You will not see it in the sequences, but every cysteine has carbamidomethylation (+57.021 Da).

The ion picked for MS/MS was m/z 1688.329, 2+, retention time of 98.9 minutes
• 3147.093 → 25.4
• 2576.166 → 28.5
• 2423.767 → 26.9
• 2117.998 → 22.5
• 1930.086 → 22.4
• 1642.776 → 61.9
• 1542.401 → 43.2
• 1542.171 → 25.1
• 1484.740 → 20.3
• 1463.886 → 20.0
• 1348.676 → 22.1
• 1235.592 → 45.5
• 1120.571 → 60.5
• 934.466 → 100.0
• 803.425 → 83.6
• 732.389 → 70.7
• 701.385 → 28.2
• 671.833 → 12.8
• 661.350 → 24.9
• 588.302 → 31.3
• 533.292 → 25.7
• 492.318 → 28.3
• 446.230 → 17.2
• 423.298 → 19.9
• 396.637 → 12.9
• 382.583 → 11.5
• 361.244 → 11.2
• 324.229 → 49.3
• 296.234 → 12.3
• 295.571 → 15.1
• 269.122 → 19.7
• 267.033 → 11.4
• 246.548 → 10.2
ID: VDYPLIVAGTNDTNLFYMIDSVMAAQGDTLK
Confidence in the match: 0.90
Calculated monoisotopic mass: 3374.6414 Da
Bond coverage: 12 of 30
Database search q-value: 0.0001
Order not shown by the fragments: V1-L5, V7-F16, Y17-M18, S21-V22, G27-D28, T29-K31
Peaks accounted for:
• 3147.093 → 25.4 (none)
• 2576.166 → 28.5 (none)
• 2423.767 → 26.9 (none)
• 2117.998 → 22.5 (none)
• 1930.086 → 22.4 (none)
• 1642.776 → 61.9 (y15)
• 1542.401 → 43.2 (none)
• 1542.171 → 25.1 (none)
• 1484.740 → 20.3 (none)
• 1463.886 → 20.0 (none)
• 1348.676 → 22.1 (y13)
• 1235.592 → 45.5 (y12)
• 1120.571 → 60.5 (y11)
• 934.466 → 100.0 (y9)
• 803.425 → 83.6 (y8)
• 732.389 → 70.7 (y7)
• 701.385 → 28.2 (b6)
• 671.833 → 12.8 (none)
• 661.350 → 24.9 (y6)
• 588.302 → 31.3 (b5)
• 533.292 → 25.7 (y5)
• 492.318 → 28.3 (none)
• 446.230 → 17.2 (none)
• 423.298 → 19.9 (PLIV internal)
• 396.637 → 12.9 (none)
• 382.583 → 11.5 (none)
• 361.244 → 11.2 (y3)
• 324.229 → 49.3 (PLI internal)
• 296.234 → 12.3 (none)
• 295.571 → 15.1 (none)
• 269.122 → 19.7 (none)
• 267.033 → 11.4 (none)
• 246.548 → 10.2 (none)

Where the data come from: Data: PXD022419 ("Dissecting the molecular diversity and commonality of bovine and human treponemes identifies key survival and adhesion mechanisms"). Experimental condition: organism: Treponema phagedenis; material: cell pellet. The proteins had been digested by trypsin. Tandem mass spectra were obtained on Q Exactive.